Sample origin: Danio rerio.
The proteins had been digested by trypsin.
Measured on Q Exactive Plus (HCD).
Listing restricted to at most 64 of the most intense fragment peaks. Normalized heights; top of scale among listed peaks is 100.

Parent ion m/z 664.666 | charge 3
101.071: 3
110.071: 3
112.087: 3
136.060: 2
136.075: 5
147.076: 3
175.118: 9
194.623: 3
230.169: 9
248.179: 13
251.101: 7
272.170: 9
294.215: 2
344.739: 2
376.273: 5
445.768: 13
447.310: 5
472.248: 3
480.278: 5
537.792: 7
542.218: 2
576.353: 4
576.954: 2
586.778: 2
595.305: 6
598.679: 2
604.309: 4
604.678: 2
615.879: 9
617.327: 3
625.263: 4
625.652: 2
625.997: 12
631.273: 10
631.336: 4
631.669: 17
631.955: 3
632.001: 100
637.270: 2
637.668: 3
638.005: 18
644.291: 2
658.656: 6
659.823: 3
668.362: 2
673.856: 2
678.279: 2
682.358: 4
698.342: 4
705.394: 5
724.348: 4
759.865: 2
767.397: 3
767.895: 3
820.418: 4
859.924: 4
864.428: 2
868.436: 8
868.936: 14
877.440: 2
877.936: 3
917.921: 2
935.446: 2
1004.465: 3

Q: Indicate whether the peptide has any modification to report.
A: Yes - a TMT 6/10/11-plex tag on the N-terminus, a TMT 6/10/11-plex tag on K1, phosphorylation on S5 and a TMT 6/10/11-plex tag on K11.

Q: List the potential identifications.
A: [TMT6plex]-K[TMT6plex]TSDS[Phospho]DDEEAK[TMT6plex]
Posterior probability: 98%

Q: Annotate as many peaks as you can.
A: 632.001 (prec-H3PO4+++); 445.768 (b(4)++); 230.169 (tag ion); 537.792 (b(6)-H3PO4++); 595.305 (b(7)-H3PO4++); 658.656 (prec-H2O+++); 376.273 (y(1)); 447.310 (y(2)); 705.394 (y(4)); 480.278 (b(5)-H3PO4++); 724.348 (b(9)-H3PO4++); 576.353 (y(3)); 820.418 (y(5)); 1004.465 (y(7)-H3PO4); 659.823 (b(8)-H3PO4++); 644.291 (b(7)++); 344.739 (b(2)++); 759.865 (b(10)-H3PO4++); 935.446 (y(6)); 294.215 (b(1)++); 586.778 (b(6)++)